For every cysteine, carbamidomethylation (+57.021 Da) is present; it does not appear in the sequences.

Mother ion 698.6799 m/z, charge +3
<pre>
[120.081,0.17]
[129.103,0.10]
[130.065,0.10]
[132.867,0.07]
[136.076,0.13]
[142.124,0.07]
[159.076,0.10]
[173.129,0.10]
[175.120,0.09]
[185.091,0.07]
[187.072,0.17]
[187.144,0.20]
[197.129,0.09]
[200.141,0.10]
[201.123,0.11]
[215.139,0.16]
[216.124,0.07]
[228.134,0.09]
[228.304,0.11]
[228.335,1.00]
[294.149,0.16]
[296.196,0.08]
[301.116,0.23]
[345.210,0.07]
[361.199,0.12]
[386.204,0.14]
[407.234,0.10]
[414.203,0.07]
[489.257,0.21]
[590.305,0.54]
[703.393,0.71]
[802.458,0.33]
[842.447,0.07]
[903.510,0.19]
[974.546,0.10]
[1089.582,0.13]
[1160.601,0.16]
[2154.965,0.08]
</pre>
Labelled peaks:
y1	175.12
y2	361.20
y3	489.26
y4	590.31
y5	703.39
y6	802.46
y7	903.51
y8	974.55
y9	1089.58
y10	1160.60
b2	187.07
b3	301.12
b4	414.20
a2	159.08
a4	386.20
internal TV-CO	173.13
internal LT-CO	187.14
internal LT-H2O	197.13
internal NI-CO	200.14
internal TV	201.12
internal LT	215.14
internal NI	228.13
Y immonium	136.08
Peptide candidates:
1. GENIAAGYGTADATVLTQWR, 99%
PTMs: none | Elemental formula: C91H140N26O31 | Theoretical neutral mass: 2093.0178 Da | Error: +0.0 ppm | Backbone bonds with an ion: 13 of 19 | From protein: Uncharacterized protein, YkwD family (NCTC10529_02061, A0AAX2J747) | Taxon: Kingella kingae | Precursor neutral mass: 2093.018 Da | Stretches of unproven order: G1-E2, A5-T10

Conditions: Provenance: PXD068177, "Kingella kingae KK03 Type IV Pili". Organism of origin: Kingella kingae PYKK081. Conditions of this sample: strain: KK03; genotype: wild type; material: purified type IV pili; medium: chocolate agar. Digest: trypsin. Tandem mass spectra were obtained on Orbitrap Exploris 480.